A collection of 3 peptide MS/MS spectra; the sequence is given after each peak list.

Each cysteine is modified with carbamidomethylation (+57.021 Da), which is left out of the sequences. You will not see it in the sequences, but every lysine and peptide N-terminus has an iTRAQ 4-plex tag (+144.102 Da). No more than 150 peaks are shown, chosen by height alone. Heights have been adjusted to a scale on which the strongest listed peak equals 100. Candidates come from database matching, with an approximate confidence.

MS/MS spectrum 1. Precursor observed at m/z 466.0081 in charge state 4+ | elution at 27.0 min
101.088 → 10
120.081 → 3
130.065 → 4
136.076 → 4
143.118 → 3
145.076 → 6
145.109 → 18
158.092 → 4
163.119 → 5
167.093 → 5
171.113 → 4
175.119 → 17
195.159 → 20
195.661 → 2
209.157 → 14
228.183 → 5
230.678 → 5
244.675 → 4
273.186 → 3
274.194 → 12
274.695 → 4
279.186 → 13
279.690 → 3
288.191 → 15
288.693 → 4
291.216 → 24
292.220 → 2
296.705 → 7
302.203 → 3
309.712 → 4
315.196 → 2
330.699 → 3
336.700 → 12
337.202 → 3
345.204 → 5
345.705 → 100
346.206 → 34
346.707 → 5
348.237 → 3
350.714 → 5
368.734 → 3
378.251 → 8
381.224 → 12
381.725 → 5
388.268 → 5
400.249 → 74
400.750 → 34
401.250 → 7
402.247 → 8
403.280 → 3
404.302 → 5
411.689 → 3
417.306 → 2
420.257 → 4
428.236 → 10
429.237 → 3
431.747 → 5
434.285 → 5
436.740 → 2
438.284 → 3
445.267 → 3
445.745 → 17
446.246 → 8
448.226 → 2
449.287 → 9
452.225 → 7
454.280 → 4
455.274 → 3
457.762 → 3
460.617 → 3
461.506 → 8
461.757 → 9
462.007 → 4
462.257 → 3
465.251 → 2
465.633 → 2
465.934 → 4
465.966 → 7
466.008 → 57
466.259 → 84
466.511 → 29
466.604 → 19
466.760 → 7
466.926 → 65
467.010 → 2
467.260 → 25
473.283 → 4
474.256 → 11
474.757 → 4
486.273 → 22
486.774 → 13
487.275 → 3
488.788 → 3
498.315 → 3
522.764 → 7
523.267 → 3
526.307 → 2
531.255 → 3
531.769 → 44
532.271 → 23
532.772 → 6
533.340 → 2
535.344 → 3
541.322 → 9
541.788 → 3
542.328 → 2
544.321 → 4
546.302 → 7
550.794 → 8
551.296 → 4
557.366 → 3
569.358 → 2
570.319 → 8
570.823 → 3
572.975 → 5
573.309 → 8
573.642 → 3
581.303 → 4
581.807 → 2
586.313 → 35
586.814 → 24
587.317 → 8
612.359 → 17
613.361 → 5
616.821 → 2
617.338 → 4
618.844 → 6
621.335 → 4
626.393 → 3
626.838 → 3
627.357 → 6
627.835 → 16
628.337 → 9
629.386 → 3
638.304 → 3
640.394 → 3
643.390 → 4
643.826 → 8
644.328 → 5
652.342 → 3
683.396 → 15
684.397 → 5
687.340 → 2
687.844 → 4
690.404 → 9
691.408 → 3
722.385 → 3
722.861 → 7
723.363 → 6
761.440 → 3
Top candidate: KASDAEGDVAALNRR (confident, 99%)
Mass error: -1.3 ppm; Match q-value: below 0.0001; Taxon: Homo sapiens
Interpreted peaks: 345.705 (b4^2) | 466.259 (p^4 iso1) | 400.249 (y7^2) | 466.008 (p^4) | 531.769 (b8^2) | 586.313 (y11^2) | 400.750 (y7^2 iso1) | 346.206 (b4^2 iso1) | 466.511 (p^4 iso2) | 586.814 (y11^2 iso1) | 532.271 (b8^2 iso1) | 486.273 (y9^2) | 145.109 (tag ion) | 612.359 (y5-NH3) | 445.745 (b6^2) | 175.119 (y1) | 288.191 (b3^2) | 683.396 (y6-NH3) | 209.157 (b1^2) | 279.186 (b3-H2O^2) | 486.774 (y9^2 iso1) | 336.700 (b4-H2O^2) | 381.224 (b5^2) | 474.256 (b7^2) | 428.236 (y3-NH3) | 690.404 (b4) | 541.322 (y4-NH3) | 461.757 (p-NH3^4) | 461.506 (p-H2O^4) | 550.794 (y10^2) | 643.826 (y12^2) | 446.246 (b6^2 iso1) | 587.317 (y11^2 iso2) | 401.250 (y7^2 iso2) | 466.760 (p^4 iso3) | 522.764 (b8-H2O^2) | 722.861 (y14^2) | 723.363 (y14^2 iso1) | 532.772 (b8^2 iso2) | 350.714 (y6^2) | 613.361 (y5-NH3 iso1) | 684.397 (y6-NH3 iso1) | 346.707 (b4^2 iso2) | 644.328 (y12^2 iso1) | 381.725 (b5^2 iso1) | 288.693 (b3^2 iso1) | 171.113 (internal VA) | 474.757 (b7^2 iso1) | 551.296 (y10^2 iso1) | 158.092 (y1-NH3) | 581.303 (b9^2) | 687.844 (y13^2 iso1) | 462.007 (p-NH3^4 iso1) | 244.675 (b2^2) | 761.440 (b5) | 337.202 (b4-H2O^2 iso1) | 541.788 (y10-H2O^2) | 629.386 (y5) | 457.762 (y8^2) | 523.267 (b8-H2O^2 iso1) | 487.275 (y9^2 iso2) | 557.366 (b3-H2O) | 455.274 (internal ALNR) | 143.118 (internal VA-CO) | 652.342 (b11^2) | 691.408 (b4 iso1) | 462.257 (p-NH3^4 iso2) | 429.237 (y3-NH3 iso1) | 445.267 (y3) | 279.690 (b3-H2O^2 iso1) | 687.340 (y13^2) | 315.196 (y5^2) | 616.821 (b10^2) | 581.807 (b9^2 iso1) | 436.740 (b6-H2O^2) | 417.306 (b1) | 542.328 (y4-NH3 iso1)

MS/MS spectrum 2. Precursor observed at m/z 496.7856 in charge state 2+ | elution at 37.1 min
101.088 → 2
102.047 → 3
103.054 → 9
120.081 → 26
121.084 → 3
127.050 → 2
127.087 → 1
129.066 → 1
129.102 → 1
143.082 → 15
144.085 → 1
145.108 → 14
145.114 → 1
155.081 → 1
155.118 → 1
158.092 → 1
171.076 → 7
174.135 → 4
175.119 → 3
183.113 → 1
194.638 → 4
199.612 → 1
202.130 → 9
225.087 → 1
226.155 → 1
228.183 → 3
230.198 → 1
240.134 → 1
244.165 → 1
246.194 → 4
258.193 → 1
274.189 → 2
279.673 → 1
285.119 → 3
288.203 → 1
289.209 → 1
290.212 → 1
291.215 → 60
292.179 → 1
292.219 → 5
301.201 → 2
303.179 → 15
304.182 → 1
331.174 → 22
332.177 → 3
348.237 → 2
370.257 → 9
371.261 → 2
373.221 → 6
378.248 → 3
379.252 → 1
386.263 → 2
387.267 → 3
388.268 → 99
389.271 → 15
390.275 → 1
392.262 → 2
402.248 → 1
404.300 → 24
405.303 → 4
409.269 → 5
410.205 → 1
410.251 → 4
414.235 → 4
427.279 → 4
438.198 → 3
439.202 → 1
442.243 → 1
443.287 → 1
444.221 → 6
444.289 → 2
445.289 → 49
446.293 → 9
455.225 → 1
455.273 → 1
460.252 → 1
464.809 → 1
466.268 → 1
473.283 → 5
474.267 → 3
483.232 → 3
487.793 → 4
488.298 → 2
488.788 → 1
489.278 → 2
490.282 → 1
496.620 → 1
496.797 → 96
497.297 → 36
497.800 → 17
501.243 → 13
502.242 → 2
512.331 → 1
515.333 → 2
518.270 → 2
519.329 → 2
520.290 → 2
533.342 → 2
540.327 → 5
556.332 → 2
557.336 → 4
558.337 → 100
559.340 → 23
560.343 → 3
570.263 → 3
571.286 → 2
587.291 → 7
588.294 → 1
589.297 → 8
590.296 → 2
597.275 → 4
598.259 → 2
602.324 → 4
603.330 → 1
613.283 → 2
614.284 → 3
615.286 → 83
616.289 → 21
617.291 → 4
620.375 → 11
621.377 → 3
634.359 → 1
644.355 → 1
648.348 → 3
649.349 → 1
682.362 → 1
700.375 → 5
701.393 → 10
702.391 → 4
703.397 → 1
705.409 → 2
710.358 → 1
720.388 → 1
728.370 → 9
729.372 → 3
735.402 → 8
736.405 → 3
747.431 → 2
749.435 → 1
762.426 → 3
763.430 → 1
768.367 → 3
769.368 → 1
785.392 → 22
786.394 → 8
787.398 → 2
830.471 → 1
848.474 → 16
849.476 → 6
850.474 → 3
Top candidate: FVEQVAR (probable, 90%)
Mass error: -0.6 ppm; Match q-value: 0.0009; Taxon: Homo sapiens
Interpreted peaks: 120.081 (imm(F)) | 145.108 (tag ion) | 701.393 (y6) | 473.283 (y4) | 702.391 (y6 iso1) | 602.324 (y5) | 648.348 (b4) | 121.084 (imm(F) iso1) | 175.119 (y1) | 520.290 (b3) | 158.092 (y1-NH3) | 455.273 (y4-H2O) | 703.397 (y6 iso2) | 292.179 (b1) | 603.330 (y5 iso1) | 649.349 (b4 iso1)

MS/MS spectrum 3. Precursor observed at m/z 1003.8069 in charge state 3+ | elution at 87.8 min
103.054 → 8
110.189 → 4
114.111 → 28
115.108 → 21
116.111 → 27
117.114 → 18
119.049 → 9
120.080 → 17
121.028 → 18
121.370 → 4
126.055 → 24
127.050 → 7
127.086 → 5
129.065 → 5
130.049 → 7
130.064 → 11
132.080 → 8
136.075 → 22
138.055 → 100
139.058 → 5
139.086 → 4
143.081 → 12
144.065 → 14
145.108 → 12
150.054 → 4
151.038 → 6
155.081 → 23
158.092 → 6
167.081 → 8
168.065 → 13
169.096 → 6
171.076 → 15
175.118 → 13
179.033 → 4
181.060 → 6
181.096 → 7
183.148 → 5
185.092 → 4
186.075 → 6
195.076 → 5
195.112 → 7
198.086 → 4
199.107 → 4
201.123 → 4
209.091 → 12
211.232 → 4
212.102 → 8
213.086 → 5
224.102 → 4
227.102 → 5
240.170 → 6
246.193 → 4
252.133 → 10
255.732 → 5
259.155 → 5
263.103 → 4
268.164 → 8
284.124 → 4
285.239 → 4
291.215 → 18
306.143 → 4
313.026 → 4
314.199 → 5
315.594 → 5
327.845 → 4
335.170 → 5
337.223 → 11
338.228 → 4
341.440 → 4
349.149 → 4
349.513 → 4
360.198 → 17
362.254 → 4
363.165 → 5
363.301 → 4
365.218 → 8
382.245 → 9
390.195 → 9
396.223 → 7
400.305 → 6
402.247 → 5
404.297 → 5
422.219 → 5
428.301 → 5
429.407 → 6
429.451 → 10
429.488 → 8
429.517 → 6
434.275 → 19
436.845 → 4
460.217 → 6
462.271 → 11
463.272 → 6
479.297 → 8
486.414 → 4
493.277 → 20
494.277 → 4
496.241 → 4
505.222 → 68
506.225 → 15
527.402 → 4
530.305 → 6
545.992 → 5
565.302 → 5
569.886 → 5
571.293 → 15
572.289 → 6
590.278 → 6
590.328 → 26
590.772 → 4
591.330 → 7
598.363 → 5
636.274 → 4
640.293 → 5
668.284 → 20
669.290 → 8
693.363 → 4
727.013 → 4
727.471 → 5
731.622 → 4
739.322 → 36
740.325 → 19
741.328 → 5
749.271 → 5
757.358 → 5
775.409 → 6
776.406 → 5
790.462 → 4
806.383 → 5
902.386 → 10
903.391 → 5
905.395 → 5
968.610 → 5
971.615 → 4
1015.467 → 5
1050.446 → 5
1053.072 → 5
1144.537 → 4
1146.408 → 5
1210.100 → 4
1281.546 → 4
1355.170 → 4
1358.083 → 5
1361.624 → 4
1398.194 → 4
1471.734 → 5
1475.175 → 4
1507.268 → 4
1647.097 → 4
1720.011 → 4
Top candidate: GGMDYAYIPPPGLQPEPGYGYAPNQGR (probable, 90%)
Mass error: -8.6 ppm; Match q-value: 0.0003; Taxon: Homo sapiens
Interpreted peaks: 505.222 (b4) | 739.322 (b6) | 114.111 (tag reporter) | 116.111 (tag reporter) | 590.328 (internal PPPGLQ) | 136.075 (imm(Y)) | 115.108 (tag reporter) | 668.284 (b5) | 493.277 (internal PPGLQ) | 740.325 (b6 iso1) | 117.114 (tag reporter) | 360.198 (y3) | 571.293 (y5) | 506.225 (b4 iso1) | 175.118 (y1) | 145.108 (tag ion) | 462.271 (internal PPPGL) | 252.133 (internal PPG) | 902.386 (b7) | 390.195 (b3) | 365.218 (internal PPGL) | 268.164 (internal PGL) | 669.290 (b5 iso1) | 591.330 (internal PPPGLQ iso1) | 396.223 (internal PGLQ) | 158.092 (y1-NH3) | 590.278 (y11^2) | 463.272 (internal PPPGL iso1) | 741.328 (b6 iso2) | 903.391 (b7 iso1) | 640.293 (a5) | 1015.467 (b8) | 259.155 (b2) | 284.124 (internal EPG) | 494.277 (internal PPGLQ iso1)

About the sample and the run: The sample material stems from Homo sapiens. Experimental condition: material: brain vessel tissue; groups in itraq mix: control and three intracranial aneurysm subgroups (pooled). Protein digestion was performed with trypsin. Instrument: LTQ Orbitrap (fragmentation by HCD).